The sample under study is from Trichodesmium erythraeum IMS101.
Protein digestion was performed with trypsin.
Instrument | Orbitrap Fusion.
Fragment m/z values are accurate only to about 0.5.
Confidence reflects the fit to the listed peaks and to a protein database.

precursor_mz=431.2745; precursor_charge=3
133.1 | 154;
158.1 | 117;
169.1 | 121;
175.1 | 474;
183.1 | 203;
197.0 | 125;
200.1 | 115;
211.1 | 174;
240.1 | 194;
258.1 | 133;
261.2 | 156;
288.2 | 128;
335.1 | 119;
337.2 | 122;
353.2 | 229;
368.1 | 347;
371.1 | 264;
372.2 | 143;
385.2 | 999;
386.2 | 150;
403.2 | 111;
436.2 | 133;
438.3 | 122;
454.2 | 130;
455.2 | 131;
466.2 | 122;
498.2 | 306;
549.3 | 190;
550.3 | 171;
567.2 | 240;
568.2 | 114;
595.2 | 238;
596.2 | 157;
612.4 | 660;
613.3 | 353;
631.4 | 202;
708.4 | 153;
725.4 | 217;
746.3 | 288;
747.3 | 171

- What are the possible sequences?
  EKIPVINLPLR (99%)

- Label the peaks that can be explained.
  158.1 is y1-NH3; 175.1 is y1; 240.1 is b2-H2O; 258.1 is b2; 288.2 is y2; 353.2 is b3-H2O; 371.1 is b3; 385.2 is y3; 386.2 is y3 13C; 454.2 is b8^2; 498.2 is y4; 549.3 is b5-H2O; 567.2 is b5; 568.2 is b5 13C; 612.4 is y5; 613.3 is y5 13C; 708.4 is y6-NH3; 725.4 is y6

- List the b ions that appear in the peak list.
  b2, b3, b5 and b8.

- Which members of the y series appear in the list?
  y1, y2, y3, y4, y5 and y6.

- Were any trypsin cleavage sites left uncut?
  Yes: after K2 (1 in all).

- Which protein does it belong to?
  Anti-sigma factor antagonist (Tery_1523, Q115L7), residues 20 to 30.